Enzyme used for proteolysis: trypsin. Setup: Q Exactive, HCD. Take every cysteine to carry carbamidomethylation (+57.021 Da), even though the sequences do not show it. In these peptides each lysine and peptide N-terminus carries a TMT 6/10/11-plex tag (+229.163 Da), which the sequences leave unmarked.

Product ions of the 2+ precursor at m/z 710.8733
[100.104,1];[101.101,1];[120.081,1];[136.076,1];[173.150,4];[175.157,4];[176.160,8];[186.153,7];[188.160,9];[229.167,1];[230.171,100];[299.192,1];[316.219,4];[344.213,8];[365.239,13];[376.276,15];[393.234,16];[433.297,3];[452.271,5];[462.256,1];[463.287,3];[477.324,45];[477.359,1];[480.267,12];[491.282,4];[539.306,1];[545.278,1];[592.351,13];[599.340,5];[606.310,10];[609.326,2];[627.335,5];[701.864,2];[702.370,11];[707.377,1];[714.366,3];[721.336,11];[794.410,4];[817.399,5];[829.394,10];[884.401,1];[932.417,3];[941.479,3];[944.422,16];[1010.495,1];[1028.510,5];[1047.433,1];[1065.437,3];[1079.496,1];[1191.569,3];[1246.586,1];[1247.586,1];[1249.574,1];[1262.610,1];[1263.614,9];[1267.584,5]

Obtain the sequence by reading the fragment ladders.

Precursor m/z = 710.8733, charge = 2+, neutral mass = 1419.732 Da.

y-ion series, C-terminus onward, starting at 19.018 (water plus a proton):
y1 376.276: +357.258 = K(+229.16)
y2 477.324: +101.048 = T
y3 592.351: +115.027 = D
y4 707.377: +115.026 = D
y5 794.410: +87.033 = S
y6 941.479: +147.069 = F
y7 1028.510: +87.031 = S
Final y -> MH+: 392.23 = Y with the terminal +229.16

From the N-terminus, the b series, with one proton (1.007) as its origin:
b1 393.234: +392.227 = Y with the terminal +229.16
b2 480.267: +87.033 = S
b3 627.335: +147.068 = F
b4 714.366: +87.031 = S
b5 829.394: +115.028 = D
b6 944.422: +115.028 = D
MH+ - H2O - last b ion: 458.31 = possibly K(+229.16) + T

The match is YSFSDDTK (calculated mass 1419.729 Da).

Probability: 99%
Marked peaks: 230.171: tag ion; 477.324: y2+; 393.234: b1+; 944.422: b6+; 376.276: y1+; 365.239: a1+; 592.351: y3+; 480.267: b2+; 829.394: b5+; 452.271: a2+; 1028.510: y7+; 599.340: a3+; 627.335: b3+; 794.410: y5+; 714.366: b4+; 941.479: y6+; 701.864: prec-H2O++; 609.326: b3-H2O+; 136.076: Y immonium; 120.081: F immonium; 1010.495: y7-H2O+; 707.377: y4+; 462.256: b2-H2O+